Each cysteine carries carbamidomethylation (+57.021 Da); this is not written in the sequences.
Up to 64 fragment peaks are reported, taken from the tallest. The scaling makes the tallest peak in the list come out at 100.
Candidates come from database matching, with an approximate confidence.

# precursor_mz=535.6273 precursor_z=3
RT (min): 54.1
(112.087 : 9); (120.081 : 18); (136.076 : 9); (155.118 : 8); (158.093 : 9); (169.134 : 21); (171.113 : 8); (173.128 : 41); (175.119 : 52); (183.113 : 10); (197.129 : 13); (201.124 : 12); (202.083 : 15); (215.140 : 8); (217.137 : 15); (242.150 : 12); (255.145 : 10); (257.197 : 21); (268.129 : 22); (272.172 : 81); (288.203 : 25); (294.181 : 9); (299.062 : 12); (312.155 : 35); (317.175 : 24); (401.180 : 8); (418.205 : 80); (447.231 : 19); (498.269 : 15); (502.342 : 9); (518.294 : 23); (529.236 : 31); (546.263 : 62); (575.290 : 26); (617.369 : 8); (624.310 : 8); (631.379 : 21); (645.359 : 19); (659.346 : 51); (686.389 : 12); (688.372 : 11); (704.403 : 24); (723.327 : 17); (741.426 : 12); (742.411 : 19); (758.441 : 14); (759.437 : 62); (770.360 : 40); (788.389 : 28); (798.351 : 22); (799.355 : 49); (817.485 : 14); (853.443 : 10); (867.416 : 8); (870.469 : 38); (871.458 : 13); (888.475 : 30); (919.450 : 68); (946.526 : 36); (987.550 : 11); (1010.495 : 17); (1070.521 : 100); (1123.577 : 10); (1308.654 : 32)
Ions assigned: y1 (175.12), y4 (418.21), y5 (546.26), y6 (659.35), y7 (788.39), b4 (502.34), b5 (617.37), b6 (704.40), b7 (817.49), b8 (946.53), y1-NH3 (158.09), y4-NH3 (401.18), y5-NH3 (529.24), b6-H2O (686.39), Imm-R-NH3 (112.09), Imm-F (120.08)
Suggested sequence: KFLIDSLELQGGER
Probability correct: 99%
PTMs: none | Elemental formula: C71H117N19O23 | Calculated monoisotopic mass: 1603.8570 Da | Precursor mass error: +1.9 ppm | Neutral mass: 1603.860 Da | Order not shown by the fragments: K1-I4, G11-E13

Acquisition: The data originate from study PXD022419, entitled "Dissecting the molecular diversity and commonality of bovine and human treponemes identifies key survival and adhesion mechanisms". Experimental condition: organism: Treponema phagedenis; material: cell pellet. Peptides were generated by digestion with trypsin. What were the spectra measured on? Q Exactive.